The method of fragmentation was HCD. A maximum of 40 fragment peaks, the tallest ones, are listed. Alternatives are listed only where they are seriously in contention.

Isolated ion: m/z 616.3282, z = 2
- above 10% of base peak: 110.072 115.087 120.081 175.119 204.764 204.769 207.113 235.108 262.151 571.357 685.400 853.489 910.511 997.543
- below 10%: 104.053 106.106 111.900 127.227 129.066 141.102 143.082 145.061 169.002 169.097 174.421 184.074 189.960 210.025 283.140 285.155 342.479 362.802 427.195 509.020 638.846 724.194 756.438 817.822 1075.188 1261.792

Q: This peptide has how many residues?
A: Residues: 12.

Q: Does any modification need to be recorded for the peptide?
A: No reportable modification.

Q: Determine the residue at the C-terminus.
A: That is arginine (R).

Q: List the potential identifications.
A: {"SFSGPANPLVSR": 0.99}

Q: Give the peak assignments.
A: 120.081 Imm-F | 141.102 int. PA-CO | 145.061 int. SG | 169.097 int. PA | 175.119 y1 | 207.113 a2 | 235.108 b2 | 262.151 y2 | 283.140 int. PAN | 571.357 y5 | 685.400 y6 | 756.438 y7 | 853.489 y8 | 910.511 y9 | 997.543 y10

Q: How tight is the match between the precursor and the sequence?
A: The error is +5.0 ppm, given a calculated m/z of 616.3251.

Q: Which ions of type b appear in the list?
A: b2.

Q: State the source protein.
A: Zinc finger MYM-type protein 2 (ZMYM2, Q9UBW7), residues 34 to 45.